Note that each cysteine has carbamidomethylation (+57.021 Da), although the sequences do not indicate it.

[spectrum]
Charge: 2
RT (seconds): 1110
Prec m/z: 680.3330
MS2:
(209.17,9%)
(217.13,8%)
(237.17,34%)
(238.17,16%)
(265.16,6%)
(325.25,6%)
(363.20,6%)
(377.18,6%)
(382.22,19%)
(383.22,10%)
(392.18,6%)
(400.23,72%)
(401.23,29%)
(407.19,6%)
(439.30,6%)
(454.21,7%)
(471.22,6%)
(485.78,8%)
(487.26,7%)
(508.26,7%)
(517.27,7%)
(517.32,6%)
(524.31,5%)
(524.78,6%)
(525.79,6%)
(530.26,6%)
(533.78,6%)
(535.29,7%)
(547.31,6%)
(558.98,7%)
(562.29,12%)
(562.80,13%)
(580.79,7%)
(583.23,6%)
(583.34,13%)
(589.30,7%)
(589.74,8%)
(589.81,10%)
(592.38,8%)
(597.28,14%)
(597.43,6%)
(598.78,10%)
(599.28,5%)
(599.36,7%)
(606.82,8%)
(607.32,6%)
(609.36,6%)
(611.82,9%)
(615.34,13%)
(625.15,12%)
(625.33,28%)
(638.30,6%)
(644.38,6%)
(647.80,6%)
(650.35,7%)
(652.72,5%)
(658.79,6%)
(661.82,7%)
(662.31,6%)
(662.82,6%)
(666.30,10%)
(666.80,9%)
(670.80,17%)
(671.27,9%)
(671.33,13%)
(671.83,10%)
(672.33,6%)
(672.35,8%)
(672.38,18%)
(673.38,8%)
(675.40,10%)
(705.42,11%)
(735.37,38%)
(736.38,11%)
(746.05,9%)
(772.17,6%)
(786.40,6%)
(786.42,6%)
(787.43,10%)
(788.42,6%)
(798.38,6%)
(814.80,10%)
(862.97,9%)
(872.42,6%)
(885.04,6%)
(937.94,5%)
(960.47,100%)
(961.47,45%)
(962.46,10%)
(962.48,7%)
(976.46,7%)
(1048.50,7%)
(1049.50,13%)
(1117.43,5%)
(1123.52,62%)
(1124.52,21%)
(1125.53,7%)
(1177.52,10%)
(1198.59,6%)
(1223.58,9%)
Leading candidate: HVYPQPGMQRF (0.99)
Mods: none
Formula: C62H90N18O15S
Theoretical neutral mass: 1358.6554 Da
Precursor error: -2.9 ppm
Matched intensity: 44%
Backbone bonds with an ion: 5 of 10
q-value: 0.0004
Precursor neutral mass: 1358.651 Da
Order not fixed by the main ion series: P4-Q5, G7-F11
Peak identities: y5 = 638.30, y6 = 735.37, y8 = 960.47, y9 = 1123.52, y9 2+ = 562.29, y10 2+ = 611.82, b2 = 237.17, b3 = 400.23, b5 = 625.33, b3-H2O = 382.22, b5-H2O = 607.32, b6-NH3 = 705.42, b10-NH3 = 1177.52, a2 = 209.17, a5 = 597.28, parent-H2O 2+ = 671.33, y6 iso1 = 736.38, y8 iso1 = 961.47, y9 iso1 = 1124.52

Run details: Material from Homo sapiens was analysed. Conditions of this sample: material: neural retina; clinical group: healthy (no visual impairment). Digest: chymotrypsin. Spectra were acquired on timsTOF Pro 2. MS2 resolution: low (0.5 m/z tolerance).